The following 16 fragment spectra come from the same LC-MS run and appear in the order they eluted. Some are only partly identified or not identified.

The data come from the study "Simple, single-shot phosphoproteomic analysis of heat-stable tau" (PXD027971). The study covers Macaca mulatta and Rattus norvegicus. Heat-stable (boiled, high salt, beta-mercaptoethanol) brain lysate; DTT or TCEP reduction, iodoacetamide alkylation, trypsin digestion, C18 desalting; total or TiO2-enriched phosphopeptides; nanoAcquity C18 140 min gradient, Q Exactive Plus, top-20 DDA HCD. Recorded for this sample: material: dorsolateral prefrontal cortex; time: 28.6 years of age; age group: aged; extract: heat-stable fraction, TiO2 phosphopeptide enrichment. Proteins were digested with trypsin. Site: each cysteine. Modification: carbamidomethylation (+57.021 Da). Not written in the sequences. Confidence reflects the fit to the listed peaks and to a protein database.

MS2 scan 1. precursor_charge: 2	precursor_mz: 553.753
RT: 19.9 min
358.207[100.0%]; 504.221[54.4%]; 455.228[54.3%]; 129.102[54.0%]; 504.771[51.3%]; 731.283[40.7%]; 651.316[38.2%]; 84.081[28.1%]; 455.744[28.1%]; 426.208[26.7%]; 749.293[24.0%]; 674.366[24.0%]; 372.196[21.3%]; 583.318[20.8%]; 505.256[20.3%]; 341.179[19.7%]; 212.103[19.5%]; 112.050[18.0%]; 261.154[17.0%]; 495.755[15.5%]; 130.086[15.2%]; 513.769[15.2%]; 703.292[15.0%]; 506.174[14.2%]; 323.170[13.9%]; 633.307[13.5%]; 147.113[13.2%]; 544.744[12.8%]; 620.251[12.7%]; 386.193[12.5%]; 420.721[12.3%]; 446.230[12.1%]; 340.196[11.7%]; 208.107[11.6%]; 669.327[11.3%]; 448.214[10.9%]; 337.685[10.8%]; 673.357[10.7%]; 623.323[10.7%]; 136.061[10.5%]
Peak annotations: 84.081: imm. K-NH3 | 129.102: y1-H2O | 130.086: y1-NH3 | 147.113: y1 | 212.103: internal PN | 261.154: y2 | 323.170: internal PQP | 340.196: y3-H2O | 341.179: y3-NH3 | 358.207: y3 | 426.208: b4-H3PO4 | 506.174: b4-H2O | 544.744: p-H2O++ | 583.318: y5 | 651.316: b6-H3PO4 | 731.283: b6-H2O | 749.293: b6
First choice: EARS[Phospho]PQPNK
Match confidence: 0.99

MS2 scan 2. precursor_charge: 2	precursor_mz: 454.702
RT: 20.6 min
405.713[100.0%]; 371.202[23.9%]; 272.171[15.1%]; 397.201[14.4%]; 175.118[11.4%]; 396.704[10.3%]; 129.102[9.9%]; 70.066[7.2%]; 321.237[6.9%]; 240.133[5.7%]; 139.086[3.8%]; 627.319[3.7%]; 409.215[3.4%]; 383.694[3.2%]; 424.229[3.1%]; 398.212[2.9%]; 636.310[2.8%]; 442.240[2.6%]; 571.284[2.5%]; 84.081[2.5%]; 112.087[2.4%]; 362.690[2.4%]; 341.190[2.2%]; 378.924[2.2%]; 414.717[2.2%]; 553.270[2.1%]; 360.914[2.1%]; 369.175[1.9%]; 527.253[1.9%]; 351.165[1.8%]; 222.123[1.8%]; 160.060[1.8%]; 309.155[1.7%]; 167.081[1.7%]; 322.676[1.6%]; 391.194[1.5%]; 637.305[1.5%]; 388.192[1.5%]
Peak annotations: 70.066: imm. P | 84.081: imm. K-NH3 | 112.087: imm. R-NH3 | 175.118: y1 | 222.123: b2-H2O | 240.133: b2 | 272.171: y2 | 341.190: y3-H3PO4 | 351.165: b3-H2O | 369.175: b3 | 405.713: p-H3PO4++ | 442.240: y4-H3PO4 | 571.284: y5-H3PO4 | 636.310: b6-H3PO4
First choice: [Gln->pyro-Glu]-QKETS[Phospho]PR
Match confidence: 0.85
Competing matches: other (0.15)

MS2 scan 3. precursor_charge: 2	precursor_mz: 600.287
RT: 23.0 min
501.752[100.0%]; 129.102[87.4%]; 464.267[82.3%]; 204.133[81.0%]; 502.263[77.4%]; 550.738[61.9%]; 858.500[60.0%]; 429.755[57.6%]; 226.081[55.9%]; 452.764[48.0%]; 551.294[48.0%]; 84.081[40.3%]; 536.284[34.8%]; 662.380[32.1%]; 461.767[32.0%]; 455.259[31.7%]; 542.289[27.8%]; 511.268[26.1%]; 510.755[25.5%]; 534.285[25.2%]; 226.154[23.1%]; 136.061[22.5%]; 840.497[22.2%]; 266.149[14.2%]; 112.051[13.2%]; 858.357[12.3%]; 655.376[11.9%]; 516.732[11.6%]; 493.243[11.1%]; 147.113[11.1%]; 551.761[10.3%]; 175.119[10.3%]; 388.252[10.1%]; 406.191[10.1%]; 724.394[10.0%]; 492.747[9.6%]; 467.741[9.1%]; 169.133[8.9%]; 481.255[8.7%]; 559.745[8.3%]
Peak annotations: 84.081: imm. K-NH3 | 129.102: y1-H2O | 147.113: y1 | 204.133: y2 | 406.191: y4 | 429.755: y8++ | 464.267: y9-H3PO4++ | 534.285: y5 | 551.294: p-H3PO4++ | 655.376: internal PVKKSD | 662.380: y6 | 840.497: y8-H2O | 858.500: y8
First choice: SSS[Phospho]PVKKSDGK
Match confidence: 0.90
Competing matches: S[Phospho]SSPVKKSDGK (0.05)

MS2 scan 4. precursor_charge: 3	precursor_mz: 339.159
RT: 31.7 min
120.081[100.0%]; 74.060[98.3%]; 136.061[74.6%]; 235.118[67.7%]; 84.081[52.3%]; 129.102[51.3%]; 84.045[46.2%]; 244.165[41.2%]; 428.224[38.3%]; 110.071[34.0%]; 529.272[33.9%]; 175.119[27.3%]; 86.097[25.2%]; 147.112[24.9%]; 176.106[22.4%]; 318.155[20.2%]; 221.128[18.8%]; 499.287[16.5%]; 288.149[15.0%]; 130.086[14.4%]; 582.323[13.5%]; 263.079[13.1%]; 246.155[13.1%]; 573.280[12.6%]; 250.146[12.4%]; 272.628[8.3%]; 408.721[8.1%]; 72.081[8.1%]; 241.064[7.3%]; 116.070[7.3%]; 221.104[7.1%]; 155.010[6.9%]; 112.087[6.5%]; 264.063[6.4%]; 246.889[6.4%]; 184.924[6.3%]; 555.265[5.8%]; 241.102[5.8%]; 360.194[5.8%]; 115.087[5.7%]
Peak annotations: 74.060: y1++ | 84.081: imm. K-NH3 | 110.071: imm. H | 129.102: y1-H2O | 130.086: y1-NH3 | 147.112: y1 | 244.165: y2 | 250.146: y5++ | 318.155: b3-H2O | 360.194: y7-H3PO4++ | 408.721: y8-H3PO4++ | 499.287: y5 | 573.280: b6-H3PO4 | 582.323: y6-H3PO4
First choice: TPHT[Phospho]PGTPK
Match confidence: 0.95
Competing matches: T[Phospho]PHTPGTPK (0.05)

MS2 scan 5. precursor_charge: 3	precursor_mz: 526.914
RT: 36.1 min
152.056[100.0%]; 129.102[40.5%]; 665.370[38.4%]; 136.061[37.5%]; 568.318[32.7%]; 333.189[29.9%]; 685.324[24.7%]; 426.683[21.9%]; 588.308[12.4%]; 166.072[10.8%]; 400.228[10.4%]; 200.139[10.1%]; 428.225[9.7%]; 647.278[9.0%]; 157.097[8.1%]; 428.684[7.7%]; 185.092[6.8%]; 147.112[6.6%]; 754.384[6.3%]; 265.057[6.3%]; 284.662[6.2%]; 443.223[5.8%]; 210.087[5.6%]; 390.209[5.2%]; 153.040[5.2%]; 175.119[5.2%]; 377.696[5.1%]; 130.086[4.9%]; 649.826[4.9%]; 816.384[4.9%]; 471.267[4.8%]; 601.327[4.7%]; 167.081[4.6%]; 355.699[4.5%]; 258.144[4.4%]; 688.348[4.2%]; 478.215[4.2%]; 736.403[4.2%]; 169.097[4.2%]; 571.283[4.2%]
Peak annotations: 175.119: y1 | 284.662: y6++ | 333.189: y7++ | 400.228: y4 | 443.223: b5-H3PO4 | 471.267: y5 | 568.318: y6 | 571.283: b6-H3PO4 | 665.370: y7 | 736.403: y8 | 816.384: b9-H3PO4
First choice: S[Phospho]KSSAQSSAPPAPGAR
Match confidence: 0.35
Competing matches: SKS[Phospho]SAQSSAPPAPGAR (0.25); SKSS[Phospho]AQSSAPPAPGAR (0.25); SKSSAQS[Phospho]SAPPAPGAR (0.10)
Organism: Macaca mulatta

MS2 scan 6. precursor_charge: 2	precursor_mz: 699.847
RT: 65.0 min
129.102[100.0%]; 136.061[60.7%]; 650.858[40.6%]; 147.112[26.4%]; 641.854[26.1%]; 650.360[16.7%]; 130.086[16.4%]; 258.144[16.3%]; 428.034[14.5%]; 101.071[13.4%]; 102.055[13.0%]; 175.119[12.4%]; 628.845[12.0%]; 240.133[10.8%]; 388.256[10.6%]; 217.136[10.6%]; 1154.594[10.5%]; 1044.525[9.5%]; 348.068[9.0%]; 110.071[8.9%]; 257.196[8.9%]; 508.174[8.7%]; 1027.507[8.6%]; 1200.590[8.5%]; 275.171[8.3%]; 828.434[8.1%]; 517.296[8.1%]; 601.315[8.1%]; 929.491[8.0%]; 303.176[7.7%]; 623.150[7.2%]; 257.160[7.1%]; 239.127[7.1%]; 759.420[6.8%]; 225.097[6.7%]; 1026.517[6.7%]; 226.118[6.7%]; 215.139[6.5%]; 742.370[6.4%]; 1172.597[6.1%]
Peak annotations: 101.071: imm. Q | 102.055: imm. E | 129.102: y1-H2O | 130.086: y1-NH3 | 147.112: y1 | 257.160: y2-H2O | 257.196: b2 | 258.144: y2-NH3 | 275.171: y2 | 388.256: y3 | 517.296: y4 | 650.858: p-H3PO4++ | 759.420: y6 | 828.434: y7-H3PO4 | 929.491: y8-H3PO4 | 1044.525: y9-H3PO4 | 1154.594: b10-H3PO4 | 1172.597: y10-H3PO4
First choice: KKDTS[Phospho]LEELQK
Match confidence: 0.85
Competing matches: KKDT[Phospho]SLEELQK (0.15)

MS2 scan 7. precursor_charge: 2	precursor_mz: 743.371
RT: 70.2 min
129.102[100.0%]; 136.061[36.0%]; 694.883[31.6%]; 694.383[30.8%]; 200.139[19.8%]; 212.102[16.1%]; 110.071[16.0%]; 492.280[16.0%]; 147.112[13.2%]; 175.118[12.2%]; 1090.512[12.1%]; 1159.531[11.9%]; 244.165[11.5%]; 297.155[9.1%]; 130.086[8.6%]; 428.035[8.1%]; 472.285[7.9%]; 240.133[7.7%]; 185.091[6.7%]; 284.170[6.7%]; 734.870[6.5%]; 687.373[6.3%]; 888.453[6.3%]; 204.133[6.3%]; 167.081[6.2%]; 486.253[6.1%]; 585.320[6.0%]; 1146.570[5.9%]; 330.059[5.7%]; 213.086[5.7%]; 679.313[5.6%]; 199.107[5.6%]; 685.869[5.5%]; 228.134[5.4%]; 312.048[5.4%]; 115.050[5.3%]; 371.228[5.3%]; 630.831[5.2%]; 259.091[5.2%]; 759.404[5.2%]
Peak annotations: 129.102: y1-H2O | 130.086: y1-NH3 | 147.112: y1 | 371.228: b3 | 486.253: b4 | 492.280: y4 | 585.320: b5 | 679.313: y11++ | 694.383: p-H3PO4++ | 694.883: p-H3PO4++ isotope | 1146.570: y10-H3PO4
First choice: KLEDVKNS[Phospho]PTFK
Match confidence: 0.99

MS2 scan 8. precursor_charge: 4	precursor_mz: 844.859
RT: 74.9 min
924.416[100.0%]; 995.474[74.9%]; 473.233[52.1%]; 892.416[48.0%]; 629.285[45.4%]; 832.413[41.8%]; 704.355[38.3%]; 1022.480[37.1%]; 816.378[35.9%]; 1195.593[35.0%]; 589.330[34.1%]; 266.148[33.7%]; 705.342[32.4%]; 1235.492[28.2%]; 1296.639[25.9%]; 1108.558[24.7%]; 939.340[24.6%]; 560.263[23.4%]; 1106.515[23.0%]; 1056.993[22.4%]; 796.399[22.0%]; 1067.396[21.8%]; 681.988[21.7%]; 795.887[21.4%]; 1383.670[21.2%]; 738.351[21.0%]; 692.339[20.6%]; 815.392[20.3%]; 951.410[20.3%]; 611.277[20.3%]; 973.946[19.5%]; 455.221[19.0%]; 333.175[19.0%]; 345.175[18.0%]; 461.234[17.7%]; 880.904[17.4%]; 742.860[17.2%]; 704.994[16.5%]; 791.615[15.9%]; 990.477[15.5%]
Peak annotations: 333.175: y3 | 345.175: b3 | 455.221: b4-H2O | 461.234: y4 | 473.233: b4 | 560.263: b5 | 589.330: y5 | 629.285: b6-H3PO4 | 681.988: y18+++ | 692.339: y12++ | 704.355: y6 | 742.860: y13++ | 815.392: y7-NH3 | 816.378: y14++ | 832.413: y7 | 880.904: y15++ | 892.416: y16-CH4SO++ | 924.416: y16++ | 939.340: b8 | 973.946: y17++ | 990.477: y18-CH4SO++ | 995.474: y8 | 1022.480: y18++ | 1056.993: y19-H3PO4++ | 1067.396: b9 | 1106.515: y20-H3PO4++ | 1108.558: y9 | 1195.593: y10 | 1235.492: b11-H3PO4 | 1296.639: y11 | 1383.670: y12
First choice: SEKQSS[Phospho]PDQVS[Phospho]PVSEM[Oxidation]TSTSLYQDKQEGK
Match confidence: 0.98

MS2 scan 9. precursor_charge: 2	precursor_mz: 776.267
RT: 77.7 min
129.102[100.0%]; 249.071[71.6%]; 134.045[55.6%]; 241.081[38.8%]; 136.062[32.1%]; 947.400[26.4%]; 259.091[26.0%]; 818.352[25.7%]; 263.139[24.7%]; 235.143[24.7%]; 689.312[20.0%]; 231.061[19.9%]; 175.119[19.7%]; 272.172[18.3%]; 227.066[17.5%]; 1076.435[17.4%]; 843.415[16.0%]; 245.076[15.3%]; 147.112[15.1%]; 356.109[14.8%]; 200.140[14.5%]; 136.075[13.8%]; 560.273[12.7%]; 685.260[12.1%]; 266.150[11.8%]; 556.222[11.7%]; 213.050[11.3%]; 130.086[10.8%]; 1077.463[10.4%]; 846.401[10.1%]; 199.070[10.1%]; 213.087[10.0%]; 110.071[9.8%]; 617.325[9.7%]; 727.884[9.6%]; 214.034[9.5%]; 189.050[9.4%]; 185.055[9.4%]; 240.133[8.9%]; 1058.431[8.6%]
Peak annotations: 134.045: y1 | 136.075: imm. Y | 231.061: y2-H2O | 235.143: a2 | 249.071: y2 | 263.139: b2 | 560.273: b5-H3PO4 | 689.312: b6-H3PO4 | 818.352: b7-H3PO4 | 947.400: b8-H3PO4 | 1076.435: b9-H3PO4
First choice: YVIS[Phospho]DEEEEEDD
Match confidence: 0.99

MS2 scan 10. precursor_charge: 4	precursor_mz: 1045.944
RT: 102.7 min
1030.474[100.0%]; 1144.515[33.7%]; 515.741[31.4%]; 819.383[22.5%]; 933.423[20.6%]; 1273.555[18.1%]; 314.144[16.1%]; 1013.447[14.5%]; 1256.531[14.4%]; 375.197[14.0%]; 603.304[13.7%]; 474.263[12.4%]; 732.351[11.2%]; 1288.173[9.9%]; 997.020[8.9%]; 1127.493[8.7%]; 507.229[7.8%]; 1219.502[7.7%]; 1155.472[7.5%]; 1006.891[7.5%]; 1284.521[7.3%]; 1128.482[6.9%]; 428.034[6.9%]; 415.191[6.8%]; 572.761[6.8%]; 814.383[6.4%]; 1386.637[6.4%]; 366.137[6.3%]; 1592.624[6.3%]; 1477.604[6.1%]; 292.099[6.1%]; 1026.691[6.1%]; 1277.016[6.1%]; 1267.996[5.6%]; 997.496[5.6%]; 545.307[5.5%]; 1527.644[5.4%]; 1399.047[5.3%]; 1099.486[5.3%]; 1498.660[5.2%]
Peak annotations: 314.144: b3 | 375.197: y3 | 415.191: b4 | 474.263: y4 | 507.229: y9-NH3++ | 515.741: y9++ | 572.761: y10++ | 603.304: y5 | 732.351: y6 | 819.383: y7 | 933.423: y8 | 1013.447: y9-NH3 | 1030.474: y9 | 1127.493: y10-NH3 | 1144.515: y10 | 1256.531: y11-NH3 | 1267.996: b23-H2O++ | 1273.555: y11 | 1386.637: y12 | 1477.604: b14 | 1498.660: y13-NH3 | 1592.624: b15
First choice: NQATSATSEKDNDDDQS[Phospho]DKGTYTIELENPNSEEVEAR
Match confidence: 0.45
Competing matches: NQATSATSEKDNDDDQSDKGT[Phospho]YTIELENPNSEEVEAR (0.20); NQATSATSEKDNDDDQSDKGTYT[Phospho]IELENPNSEEVEAR (0.15); other (0.20)

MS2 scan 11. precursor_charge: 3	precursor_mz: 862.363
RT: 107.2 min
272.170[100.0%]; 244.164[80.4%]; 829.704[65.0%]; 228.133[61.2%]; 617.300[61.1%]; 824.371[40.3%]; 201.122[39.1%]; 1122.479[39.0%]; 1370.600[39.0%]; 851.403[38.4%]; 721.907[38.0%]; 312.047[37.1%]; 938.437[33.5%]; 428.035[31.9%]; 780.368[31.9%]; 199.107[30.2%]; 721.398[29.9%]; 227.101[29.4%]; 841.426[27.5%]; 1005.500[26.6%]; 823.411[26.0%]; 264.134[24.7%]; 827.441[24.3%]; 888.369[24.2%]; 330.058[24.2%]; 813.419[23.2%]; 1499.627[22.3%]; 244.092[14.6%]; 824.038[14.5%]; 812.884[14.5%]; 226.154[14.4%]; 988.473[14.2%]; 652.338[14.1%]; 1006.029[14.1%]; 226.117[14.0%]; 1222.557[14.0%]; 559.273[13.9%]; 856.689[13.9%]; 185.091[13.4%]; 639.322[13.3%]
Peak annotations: 199.107: internal PT | 201.122: b3++ | 226.154: y2-H2O | 244.164: y2 | 559.273: y10-H3PO4++ | 617.300: b5 | 780.368: b6 | 823.411: a7 | 829.704: p-H3PO4+++ | 841.426: y8-H3PO4 | 851.403: b7 | 856.689: p-NH3+++ | 938.437: b8 | 1122.479: b20-H3PO4++ | 1370.600: b12 | 1499.627: b13
First choice: RFPTDYASTSEDEFGSNRNS[Phospho]PK
Match confidence: 0.85
Competing matches: other (0.15)

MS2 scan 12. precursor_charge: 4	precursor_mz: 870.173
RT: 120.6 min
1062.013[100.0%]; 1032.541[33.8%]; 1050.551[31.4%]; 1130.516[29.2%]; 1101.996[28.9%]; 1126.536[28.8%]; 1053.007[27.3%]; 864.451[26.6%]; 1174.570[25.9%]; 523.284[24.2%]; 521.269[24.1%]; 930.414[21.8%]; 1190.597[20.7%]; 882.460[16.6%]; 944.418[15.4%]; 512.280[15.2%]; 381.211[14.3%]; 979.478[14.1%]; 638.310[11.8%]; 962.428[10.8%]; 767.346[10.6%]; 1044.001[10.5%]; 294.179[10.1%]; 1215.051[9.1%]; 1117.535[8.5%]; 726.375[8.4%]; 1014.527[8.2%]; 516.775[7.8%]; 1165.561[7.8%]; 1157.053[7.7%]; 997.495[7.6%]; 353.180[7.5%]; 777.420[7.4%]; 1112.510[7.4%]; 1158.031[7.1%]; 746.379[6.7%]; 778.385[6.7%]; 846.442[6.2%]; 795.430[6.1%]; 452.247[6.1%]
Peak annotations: 294.179: y2 | 353.180: internal PPAS | 381.211: y3 | 452.247: y4 | 512.280: b5-H3PO4 | 516.775: b11-H3PO4++ | 521.269: internal PPASPA | 523.284: y5 | 638.310: y6 | 726.375: internal PTEERL | 767.346: y7 | 777.420: b8-H3PO4 | 864.451: b9-H3PO4 | 930.414: y8 | 944.418: b9-H2O | 962.428: b9 | 1032.541: b11-H3PO4 | 1053.007: y19-H2O++ | 1062.013: y19++ | 1112.510: b11-H2O | 1117.535: y20-NH3++ | 1126.536: y10 | 1130.516: b11 | 1165.561: y21-H2O++ | 1174.570: y21++
First choice: AKTQT[Phospho]PPASPAPQPTEERLPSSPVYEDAASFK
Match confidence: 0.45
Competing matches: AKTQTPPAS[Phospho]PAPQPTEERLPSSPVYEDAASFK (0.30); AKT[Phospho]QTPPASPAPQPTEERLPSSPVYEDAASFK (0.10); other (0.15)
Organism: Macaca mulatta

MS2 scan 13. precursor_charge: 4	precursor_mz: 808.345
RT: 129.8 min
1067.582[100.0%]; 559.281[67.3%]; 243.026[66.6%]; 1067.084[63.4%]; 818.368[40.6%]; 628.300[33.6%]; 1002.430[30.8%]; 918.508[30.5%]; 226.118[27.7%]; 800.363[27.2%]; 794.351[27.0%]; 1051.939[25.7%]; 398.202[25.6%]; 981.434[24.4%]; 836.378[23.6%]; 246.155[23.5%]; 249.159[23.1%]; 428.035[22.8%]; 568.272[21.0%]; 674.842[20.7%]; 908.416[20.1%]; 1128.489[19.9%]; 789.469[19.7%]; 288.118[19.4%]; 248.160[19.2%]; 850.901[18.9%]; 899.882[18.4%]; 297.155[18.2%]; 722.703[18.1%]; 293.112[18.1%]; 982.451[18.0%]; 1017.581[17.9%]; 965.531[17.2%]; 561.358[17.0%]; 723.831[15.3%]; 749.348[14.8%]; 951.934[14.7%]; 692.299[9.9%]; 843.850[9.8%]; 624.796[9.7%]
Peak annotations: 246.155: y2 | 288.118: internal SEA | 297.155: internal PQA | 398.202: b4 | 559.281: y5 | 568.272: b6-H2O | 628.300: y6-H3PO4 | 674.842: y12-H3PO4++ | 723.831: y12++ | 749.348: b7 | 818.368: b8-H2O | 836.378: b8 | 981.434: b9-H2O | 1051.939: y17++ | 1128.489: b10
First choice: TPQASTYSYETS[Phospho]DLCYTAEKKS[Phospho]PSEAR
Match confidence: 0.60
Competing matches: TPQASTYSYET[Phospho]SDLCYTAEKKS[Phospho]PSEAR (0.20); other (0.20)

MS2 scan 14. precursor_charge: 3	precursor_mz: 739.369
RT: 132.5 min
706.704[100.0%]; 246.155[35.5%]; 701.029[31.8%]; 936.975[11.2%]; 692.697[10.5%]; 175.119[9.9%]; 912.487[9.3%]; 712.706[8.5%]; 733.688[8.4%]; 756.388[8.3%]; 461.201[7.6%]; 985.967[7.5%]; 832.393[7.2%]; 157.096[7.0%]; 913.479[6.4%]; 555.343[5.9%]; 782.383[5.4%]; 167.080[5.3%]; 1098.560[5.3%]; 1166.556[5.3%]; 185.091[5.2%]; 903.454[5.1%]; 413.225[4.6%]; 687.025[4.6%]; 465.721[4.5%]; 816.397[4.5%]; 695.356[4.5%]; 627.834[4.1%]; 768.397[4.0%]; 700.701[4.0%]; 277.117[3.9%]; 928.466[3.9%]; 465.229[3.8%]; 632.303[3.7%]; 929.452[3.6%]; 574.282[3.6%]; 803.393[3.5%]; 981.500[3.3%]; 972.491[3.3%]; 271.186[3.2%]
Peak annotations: 175.119: y1 | 246.155: y2 | 627.834: y11++ | 706.704: p-H3PO4+++ | 733.688: p-NH3+++ | 756.388: y13++ | 903.454: y16-H3PO4++ | 912.487: y9 | 936.975: b16-H3PO4++ | 972.491: b17-H3PO4++ | 981.500: y17-H3PO4++ | 985.967: b16++ | 1098.560: y10
First choice: RRPQS[Phospho]QERWPVQAAAEAR
Match confidence: 0.90
Organism: Macaca mulatta

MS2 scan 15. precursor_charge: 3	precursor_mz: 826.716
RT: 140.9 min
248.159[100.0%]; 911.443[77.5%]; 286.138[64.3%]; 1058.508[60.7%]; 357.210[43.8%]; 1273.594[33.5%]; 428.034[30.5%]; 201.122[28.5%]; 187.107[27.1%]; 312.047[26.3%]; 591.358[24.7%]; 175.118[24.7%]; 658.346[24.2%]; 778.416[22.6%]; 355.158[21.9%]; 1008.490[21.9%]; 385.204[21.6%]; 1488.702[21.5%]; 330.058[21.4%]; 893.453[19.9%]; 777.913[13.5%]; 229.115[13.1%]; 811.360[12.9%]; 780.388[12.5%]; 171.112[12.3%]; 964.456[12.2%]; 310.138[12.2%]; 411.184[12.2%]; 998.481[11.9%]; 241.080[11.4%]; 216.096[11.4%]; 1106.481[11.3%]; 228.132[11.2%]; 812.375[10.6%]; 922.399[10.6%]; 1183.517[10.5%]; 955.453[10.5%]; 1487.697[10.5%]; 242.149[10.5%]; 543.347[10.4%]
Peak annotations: 171.112: b2 | 187.107: internal VS | 201.122: internal ID-CO | 216.096: internal SQ | 229.115: internal ID | 242.149: internal QI | 248.159: y2 | 286.138: b3 | 357.210: a4 | 385.204: b4 | 780.388: b8-H3PO4 | 893.453: b9-H3PO4 | 911.443: y8 | 955.453: y17-NH3++ | 998.481: y18-H3PO4++ | 1008.490: b10-H3PO4 | 1058.508: y9 | 1106.481: b10 | 1273.594: y11 | 1487.697: y13
First choice: LGDVS[Phospho]PTQIDVSQFGSFKEDTK
Match confidence: 0.60
Competing matches: LGDVSPT[Phospho]QIDVSQFGSFKEDTK (0.25)

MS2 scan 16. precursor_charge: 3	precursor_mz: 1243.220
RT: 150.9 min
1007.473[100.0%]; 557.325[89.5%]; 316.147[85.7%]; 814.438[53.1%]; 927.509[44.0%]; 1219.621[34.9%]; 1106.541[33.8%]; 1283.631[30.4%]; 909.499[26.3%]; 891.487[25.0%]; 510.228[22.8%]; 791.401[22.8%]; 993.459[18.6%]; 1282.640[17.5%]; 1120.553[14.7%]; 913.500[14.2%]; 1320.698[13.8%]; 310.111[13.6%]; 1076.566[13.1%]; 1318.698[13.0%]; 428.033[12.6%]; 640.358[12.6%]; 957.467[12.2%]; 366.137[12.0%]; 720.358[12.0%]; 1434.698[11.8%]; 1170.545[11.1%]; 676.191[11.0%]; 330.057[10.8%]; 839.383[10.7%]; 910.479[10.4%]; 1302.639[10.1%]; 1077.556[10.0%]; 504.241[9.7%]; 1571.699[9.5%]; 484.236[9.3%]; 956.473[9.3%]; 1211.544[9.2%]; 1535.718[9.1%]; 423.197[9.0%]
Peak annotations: 310.111: b3 | 316.147: internal DLS | 423.197: b4 | 484.236: internal PLASD | 504.241: y9++ | 510.228: b5 | 557.325: y5 | 640.358: y6-H3PO4 | 720.358: b7 | 791.401: b8 | 839.383: y7 | 909.499: y9-H3PO4 | 993.459: b10 | 1007.473: y9 | 1106.541: b11 | 1120.553: y10 | 1219.621: b12 | 1283.631: y11 | 1302.639: b13-H2O | 1434.698: b14
First choice: GHDLSPLASDILTNTSGSM[Oxidation]DEGDDYLPATT[Phospho]PALEK
Match confidence: 0.95